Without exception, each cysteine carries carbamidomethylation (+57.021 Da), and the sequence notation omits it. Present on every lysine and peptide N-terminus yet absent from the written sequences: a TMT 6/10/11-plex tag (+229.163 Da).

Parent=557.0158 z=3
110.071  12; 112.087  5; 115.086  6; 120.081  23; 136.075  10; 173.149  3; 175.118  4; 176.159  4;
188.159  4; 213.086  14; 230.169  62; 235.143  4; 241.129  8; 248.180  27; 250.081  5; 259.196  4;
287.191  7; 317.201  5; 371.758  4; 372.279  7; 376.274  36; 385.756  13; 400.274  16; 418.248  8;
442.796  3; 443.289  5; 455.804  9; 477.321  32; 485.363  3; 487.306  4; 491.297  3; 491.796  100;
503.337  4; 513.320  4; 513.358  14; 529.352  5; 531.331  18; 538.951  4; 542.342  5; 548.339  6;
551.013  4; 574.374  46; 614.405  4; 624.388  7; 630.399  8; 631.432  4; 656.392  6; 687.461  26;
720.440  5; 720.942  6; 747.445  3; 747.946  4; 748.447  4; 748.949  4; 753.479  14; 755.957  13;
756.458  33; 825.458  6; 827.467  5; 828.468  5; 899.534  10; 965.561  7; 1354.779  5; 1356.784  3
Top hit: GIITRPDLPTK 0.99
Elemental formula: C70[13C]8H135N17[15N]2O20
Mass error: -5.0 ppm
Matched intensity: 58%
Bonds covered: 9 of 10
From protein: Structural maintenance of chromosomes flexible hinge domain-containing protein 1 (Smchd1, Q6P5D8)
Protein positions: 581-591
Neutral mass: 1668.026 Da
Order taken from the database: P6-D7
Ions assigned:
112.087  Imm-R-NH3
213.086  int. PD
230.169  cleaved tag
259.196  a1
287.191  b1
372.279  a2
376.274  y1
385.756  b5 2+
400.274  b2
477.321  y2
485.363  a3
491.796  b7 2+
513.358  b3
548.339  b8 2+
551.013  p-H2O 3+
574.374  y3
614.405  b4
687.461  y4
753.479  b5-NH3
899.534  y6
965.561  b7-NH3

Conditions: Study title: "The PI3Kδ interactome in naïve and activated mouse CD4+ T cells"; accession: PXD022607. Taxon: Mus musculus. Conditions of this sample: material: CD4+ T cell blasts; extract: streptavidin affinity purification; mixed: p110δ-AviTag vs control pull-down, unstimulated vs TCR-stimulated. Proteins were cut into peptides with trypsin. MS/MS on Q Exactive Plus, fragmentation by HCD.